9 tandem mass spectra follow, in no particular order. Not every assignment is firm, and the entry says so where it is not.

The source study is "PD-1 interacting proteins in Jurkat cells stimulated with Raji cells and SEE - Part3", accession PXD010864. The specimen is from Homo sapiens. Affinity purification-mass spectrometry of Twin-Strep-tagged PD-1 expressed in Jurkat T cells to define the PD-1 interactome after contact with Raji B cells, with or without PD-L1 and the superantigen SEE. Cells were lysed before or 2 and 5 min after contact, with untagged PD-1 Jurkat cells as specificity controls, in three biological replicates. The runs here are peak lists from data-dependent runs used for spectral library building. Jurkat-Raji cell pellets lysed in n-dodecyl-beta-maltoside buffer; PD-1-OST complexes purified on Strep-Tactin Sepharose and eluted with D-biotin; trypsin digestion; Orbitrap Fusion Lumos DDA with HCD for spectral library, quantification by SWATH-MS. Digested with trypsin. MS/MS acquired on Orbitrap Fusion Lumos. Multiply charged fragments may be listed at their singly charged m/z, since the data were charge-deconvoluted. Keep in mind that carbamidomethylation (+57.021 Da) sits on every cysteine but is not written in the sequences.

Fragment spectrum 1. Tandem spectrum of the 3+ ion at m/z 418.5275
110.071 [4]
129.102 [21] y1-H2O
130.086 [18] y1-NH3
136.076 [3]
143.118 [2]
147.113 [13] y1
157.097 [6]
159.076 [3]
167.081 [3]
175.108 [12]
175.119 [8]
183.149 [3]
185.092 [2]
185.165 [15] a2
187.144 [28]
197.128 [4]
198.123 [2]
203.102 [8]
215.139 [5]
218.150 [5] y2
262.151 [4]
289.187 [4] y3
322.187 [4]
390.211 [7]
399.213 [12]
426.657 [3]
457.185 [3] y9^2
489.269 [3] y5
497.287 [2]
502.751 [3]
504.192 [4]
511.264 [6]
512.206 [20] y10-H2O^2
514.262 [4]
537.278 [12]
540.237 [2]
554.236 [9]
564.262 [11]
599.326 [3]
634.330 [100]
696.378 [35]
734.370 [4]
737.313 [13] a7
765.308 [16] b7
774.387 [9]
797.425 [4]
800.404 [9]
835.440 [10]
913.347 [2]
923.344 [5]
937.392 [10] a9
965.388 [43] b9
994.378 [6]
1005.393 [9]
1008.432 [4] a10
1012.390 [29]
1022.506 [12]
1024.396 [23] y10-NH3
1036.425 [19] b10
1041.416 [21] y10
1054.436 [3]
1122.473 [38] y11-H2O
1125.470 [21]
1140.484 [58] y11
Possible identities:
1) IVQAEGEAEAAK, carrying a calcium ion in place of two protons (+37.947 Da) at an undetermined site, high, 90%
Neutral mass: 1252.561 Da

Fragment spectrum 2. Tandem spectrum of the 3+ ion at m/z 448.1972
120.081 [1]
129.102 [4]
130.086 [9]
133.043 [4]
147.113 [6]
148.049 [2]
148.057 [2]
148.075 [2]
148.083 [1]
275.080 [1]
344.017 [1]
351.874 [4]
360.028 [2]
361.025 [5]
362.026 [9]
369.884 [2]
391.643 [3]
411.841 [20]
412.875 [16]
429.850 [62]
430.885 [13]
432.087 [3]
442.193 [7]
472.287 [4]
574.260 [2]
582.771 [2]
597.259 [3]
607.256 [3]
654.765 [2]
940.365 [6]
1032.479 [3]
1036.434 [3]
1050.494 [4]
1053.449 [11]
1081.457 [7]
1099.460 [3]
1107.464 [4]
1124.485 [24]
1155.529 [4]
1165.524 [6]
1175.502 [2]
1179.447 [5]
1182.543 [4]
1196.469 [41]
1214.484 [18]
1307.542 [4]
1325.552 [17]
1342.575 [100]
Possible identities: no peptide assigned
Neutral mass: 1341.570 Da

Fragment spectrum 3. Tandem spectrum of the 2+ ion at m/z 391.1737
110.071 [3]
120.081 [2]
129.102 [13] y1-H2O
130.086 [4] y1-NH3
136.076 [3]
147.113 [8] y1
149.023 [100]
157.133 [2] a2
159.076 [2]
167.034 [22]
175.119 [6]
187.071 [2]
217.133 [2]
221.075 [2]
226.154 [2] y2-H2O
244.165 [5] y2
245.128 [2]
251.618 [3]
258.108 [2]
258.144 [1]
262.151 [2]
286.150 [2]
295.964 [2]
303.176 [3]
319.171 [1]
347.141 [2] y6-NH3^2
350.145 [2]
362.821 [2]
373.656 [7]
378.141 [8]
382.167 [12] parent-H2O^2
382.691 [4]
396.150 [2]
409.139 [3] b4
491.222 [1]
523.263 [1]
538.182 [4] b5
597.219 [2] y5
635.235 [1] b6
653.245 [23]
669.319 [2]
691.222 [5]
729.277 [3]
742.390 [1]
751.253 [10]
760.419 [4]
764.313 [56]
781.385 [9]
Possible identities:
1) ALGEEPK plus a calcium ion in place of two protons (+37.947 Da), site not determined, low, 40%
Neutral mass: 780.333 Da

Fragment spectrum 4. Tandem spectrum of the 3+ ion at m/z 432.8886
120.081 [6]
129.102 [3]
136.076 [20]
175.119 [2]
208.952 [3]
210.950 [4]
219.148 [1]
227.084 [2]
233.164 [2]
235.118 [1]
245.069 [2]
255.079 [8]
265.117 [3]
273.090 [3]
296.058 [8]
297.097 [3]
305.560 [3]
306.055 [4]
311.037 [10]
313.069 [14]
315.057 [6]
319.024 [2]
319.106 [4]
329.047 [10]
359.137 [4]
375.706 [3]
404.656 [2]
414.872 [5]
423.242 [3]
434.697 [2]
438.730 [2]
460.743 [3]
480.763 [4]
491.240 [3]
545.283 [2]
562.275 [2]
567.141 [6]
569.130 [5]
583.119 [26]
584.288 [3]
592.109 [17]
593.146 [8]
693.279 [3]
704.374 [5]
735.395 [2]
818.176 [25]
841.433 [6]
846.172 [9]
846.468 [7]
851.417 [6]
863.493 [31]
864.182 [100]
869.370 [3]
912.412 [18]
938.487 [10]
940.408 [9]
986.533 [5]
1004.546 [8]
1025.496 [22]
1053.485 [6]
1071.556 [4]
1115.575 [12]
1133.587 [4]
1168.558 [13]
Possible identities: unassigned
Neutral mass: 1295.644 Da

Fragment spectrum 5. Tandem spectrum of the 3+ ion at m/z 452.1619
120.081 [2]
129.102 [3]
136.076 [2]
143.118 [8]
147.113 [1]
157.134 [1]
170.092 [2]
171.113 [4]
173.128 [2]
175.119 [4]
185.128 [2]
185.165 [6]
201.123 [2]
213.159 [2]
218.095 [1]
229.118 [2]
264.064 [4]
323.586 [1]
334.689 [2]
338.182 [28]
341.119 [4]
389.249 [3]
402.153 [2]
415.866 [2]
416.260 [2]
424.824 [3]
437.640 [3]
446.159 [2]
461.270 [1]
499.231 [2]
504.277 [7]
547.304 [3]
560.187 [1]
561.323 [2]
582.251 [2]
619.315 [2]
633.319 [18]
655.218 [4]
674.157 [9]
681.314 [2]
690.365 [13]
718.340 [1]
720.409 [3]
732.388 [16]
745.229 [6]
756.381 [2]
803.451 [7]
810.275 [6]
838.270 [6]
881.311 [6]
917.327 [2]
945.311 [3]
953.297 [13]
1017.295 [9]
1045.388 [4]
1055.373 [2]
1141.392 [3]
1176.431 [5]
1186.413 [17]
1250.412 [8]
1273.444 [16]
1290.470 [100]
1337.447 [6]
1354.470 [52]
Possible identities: no reliable match
Neutral mass: 1353.464 Da

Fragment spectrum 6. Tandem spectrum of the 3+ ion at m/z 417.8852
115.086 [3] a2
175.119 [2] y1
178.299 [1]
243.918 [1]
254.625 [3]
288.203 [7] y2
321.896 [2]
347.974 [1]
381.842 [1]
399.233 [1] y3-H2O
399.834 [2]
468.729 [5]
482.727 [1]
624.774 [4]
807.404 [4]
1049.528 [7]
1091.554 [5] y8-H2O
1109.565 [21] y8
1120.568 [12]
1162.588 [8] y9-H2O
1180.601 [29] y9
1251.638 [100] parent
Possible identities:
1) AALLELWELR, carrying a calcium ion in place of two protons (+37.947 Da) at an undetermined site, low, 40%
Neutral mass: 1250.634 Da

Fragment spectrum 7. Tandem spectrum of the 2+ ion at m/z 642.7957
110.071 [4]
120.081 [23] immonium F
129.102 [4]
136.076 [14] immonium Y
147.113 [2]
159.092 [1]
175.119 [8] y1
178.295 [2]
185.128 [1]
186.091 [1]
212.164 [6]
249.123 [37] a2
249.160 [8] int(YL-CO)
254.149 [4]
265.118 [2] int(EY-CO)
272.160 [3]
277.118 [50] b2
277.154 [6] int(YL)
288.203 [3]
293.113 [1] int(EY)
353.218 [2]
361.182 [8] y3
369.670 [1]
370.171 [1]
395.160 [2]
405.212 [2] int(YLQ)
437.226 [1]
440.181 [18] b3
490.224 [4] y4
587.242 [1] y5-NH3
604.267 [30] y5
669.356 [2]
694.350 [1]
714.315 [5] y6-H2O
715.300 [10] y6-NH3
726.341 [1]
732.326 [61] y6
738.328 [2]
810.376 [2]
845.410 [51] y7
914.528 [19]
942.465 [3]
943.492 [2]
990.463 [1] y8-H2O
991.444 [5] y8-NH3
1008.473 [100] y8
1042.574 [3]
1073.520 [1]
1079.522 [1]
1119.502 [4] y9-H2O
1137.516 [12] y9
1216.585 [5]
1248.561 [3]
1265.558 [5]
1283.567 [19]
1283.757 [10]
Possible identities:
1) FEYLQNEGER, very high, 99%
Bonds covered: 8 of 9; Neutral mass: 1283.577 Da

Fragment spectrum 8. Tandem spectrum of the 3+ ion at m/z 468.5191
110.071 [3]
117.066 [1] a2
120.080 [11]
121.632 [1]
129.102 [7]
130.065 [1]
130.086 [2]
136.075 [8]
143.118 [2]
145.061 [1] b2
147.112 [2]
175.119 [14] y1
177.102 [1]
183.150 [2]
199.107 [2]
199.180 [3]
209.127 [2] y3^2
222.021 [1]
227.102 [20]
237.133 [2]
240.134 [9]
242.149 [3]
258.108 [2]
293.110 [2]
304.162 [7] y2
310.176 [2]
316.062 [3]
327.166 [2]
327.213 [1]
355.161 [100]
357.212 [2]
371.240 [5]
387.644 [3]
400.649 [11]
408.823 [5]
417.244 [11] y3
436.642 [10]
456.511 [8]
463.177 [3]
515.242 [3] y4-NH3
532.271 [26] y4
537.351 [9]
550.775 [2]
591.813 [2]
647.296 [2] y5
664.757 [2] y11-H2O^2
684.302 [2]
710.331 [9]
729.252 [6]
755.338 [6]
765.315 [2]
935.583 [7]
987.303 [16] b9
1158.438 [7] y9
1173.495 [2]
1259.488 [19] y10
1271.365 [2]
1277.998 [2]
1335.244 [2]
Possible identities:
1) GSTDNLMDDIER plus a calcium ion in place of two protons (+37.947 Da), site not determined, high, 90%
Neutral mass: 1402.535 Da

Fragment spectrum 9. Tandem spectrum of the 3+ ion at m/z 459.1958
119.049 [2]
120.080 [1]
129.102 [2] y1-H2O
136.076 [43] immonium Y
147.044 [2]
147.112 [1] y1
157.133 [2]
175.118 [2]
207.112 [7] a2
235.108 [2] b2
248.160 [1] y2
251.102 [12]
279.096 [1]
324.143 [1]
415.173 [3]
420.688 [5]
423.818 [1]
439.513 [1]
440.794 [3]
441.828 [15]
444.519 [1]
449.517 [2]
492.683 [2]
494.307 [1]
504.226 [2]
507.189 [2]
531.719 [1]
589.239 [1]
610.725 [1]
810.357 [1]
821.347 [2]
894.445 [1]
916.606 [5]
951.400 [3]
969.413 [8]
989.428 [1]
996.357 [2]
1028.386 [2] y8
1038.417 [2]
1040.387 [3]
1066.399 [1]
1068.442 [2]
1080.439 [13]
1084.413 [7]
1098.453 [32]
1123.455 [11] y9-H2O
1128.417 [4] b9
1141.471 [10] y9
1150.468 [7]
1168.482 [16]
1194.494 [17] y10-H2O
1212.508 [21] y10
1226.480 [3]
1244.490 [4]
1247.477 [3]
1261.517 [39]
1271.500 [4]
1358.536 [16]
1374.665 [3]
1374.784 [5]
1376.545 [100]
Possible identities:
1) YALYDATYETK, carrying a calcium ion in place of two protons (+37.947 Da) at an undetermined site, high, 90%
Neutral mass: 1374.566 Da